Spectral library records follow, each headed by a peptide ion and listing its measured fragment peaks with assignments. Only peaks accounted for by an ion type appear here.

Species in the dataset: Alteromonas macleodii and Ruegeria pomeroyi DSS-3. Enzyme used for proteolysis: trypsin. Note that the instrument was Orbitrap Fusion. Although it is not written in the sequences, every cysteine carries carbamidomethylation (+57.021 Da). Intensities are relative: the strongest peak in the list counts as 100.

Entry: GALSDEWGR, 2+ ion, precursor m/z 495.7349
[
749.319,100 <y6>
662.288,35 <y5>
547.261,35 <y4>
418.219,27 <y3>
862.403,17 <y7>
175.119,13 <y1>
232.140,10 <y2>
201.123,9 <internal LS>
159.091,8 <imm. W>
242.149,8 <b3>
173.128,7 <internal LS-CO>
731.308,5 <y6-H2O>
529.251,5 <y4-H2O>
332.108,5 <internal SDE>
401.192,4 <y3-NH3>
157.133,4 <internal AL-CO>
158.092,3 <y1-NH3>
203.066,3 <internal SD>
215.114,3 <y2-NH3>
844.392,3 <y7-H2O>
329.181,3 <b4>
185.128,2 <internal AL>
245.076,2 <internal DE>
486.730,2 <p-H2O(2+)>
518.186,2 <internal SDEW>
311.171,2 <b4-H2O>
645.261,2 <y5-NH3>
422.699,1 <y7-H2O(2+)>
183.113,1 <internal LS-H2O>
644.277,1 <y5-H2O>
175.072,1 <internal SD-CO>
]
P(correct): 99%

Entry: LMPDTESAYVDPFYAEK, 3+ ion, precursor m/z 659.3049
[
754.375,100 <y6>
217.136,68 <a2>
869.402,37 <y7>
245.129,31 <b2>
510.255,27 <y4>
443.177,26 <internal PDTE>
213.087,25 <internal PD>
314.134,24 <internal PDT>
377.691,23 <y6(2+)>
347.191,23 <y3>
968.470,18 <y8>
601.244,17 <internal PDTESA>
408.191,16 <internal PFY>
296.124,15 <internal PDT-H2O>
657.322,15 <y5>
235.143,14 <internal YV-CO>
360.155,12 <internal DPF>
1131.534,9 <y9>
608.270,9 <internal PFYAE>
479.229,9 <internal PFYA>
530.210,9 <internal PDTES>
258.144,9 <y2-H2O>
185.092,8 <internal PD-CO>
276.156,8 <y2>
215.103,7 <internal VD>
235.107,7 <internal AY>
845.364,7 <b8>
231.096,6 <internal TE>
207.112,5 <internal AY-CO>
1289.601,5 <y11>
827.359,5 <b8-H2O>
263.139,4 <internal YV>
322.139,4 <internal SAY>
1202.570,4 <y10>
]
P(correct): 99%

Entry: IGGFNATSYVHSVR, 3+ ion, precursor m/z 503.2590
[
847.441,100 <y7>
948.488,95 <y8>
175.119,87 <y1>
498.277,85 <y4>
171.113,56 <b2>
361.219,56 <y3>
597.347,55 <y5>
760.409,53 <y6>
262.118,46 <internal FN>
1019.525,45 <y9>
187.107,45 <internal SV>
158.092,35 <y1-NH3>
228.134,33 <b3>
177.102,32 <internal GF-CO>
234.124,28 <internal FN-CO>
225.099,27 <internal HS>
1133.572,27 <y10>
567.287,25 <y10(2+)>
424.226,22 <y7(2+)>
186.088,21 <internal NA>
159.113,21 <internal SV-CO>
474.749,18 <y8(2+)>
274.187,17 <y2>
205.098,16 <internal GF>
249.642,15 <y4(2+)>
319.141,13 <internal GFN>
]
P(correct): 99%

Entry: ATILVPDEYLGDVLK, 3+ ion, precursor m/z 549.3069
[
531.314,100 <y5>
644.399,67 <y6>
268.165,61 <b3-H2O>
342.130,48 <internal PDE>
286.176,37 <b3>
260.197,34 <y2>
213.087,32 <internal PD>
272.124,32 <internal GDV>
399.261,32 <b4>
227.176,31 <internal IL>
807.460,30 <y7>
199.180,24 <internal IL-CO>
173.092,23 <b2>
185.164,19 <internal LV-CO>
1148.586,19 <y10>
171.112,16 <internal LG>
286.140,16 <internal LGD>
505.192,15 <internal PDEY>
574.796,15 <y10(2+)>
480.318,15 <b5-H2O>
1051.531,14 <y9>
185.091,14 <internal PD-CO>
155.081,13 <b2-H2O>
359.266,8 <y3>
213.159,8 <internal LV>
215.139,7 <internal TI>
371.265,7 <a4>
936.498,7 <y8>
381.248,5 <b4-H2O>
328.224,5 <internal TIL>
197.129,5 <internal VP>
]
P(correct): 99%

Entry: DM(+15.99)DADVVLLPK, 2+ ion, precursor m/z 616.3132
[
244.165,100 <y2>
263.069,35 <b2>
226.154,22 <y2-H2O>
357.250,22 <y3>
378.097,21 <b3>
199.071,17 <b2-CH4SO>
969.558,17 <y9>
314.170,16 <internal DVV>
427.257,14 <internal DVVL>
783.504,12 <y7>
401.166,12 <internal DADV>
854.539,11 <y8>
564.160,9 <b5>
314.099,9 <b3-CH4SO>
470.336,8 <y4>
302.098,8 <internal DAD>
668.470,7 <y6>
599.229,6 <b6-CH4SO>
385.209,6 <internal ADVV>
449.133,4 <b4>
663.229,4 <b6>
569.403,4 <y5>
]
P(correct): 99%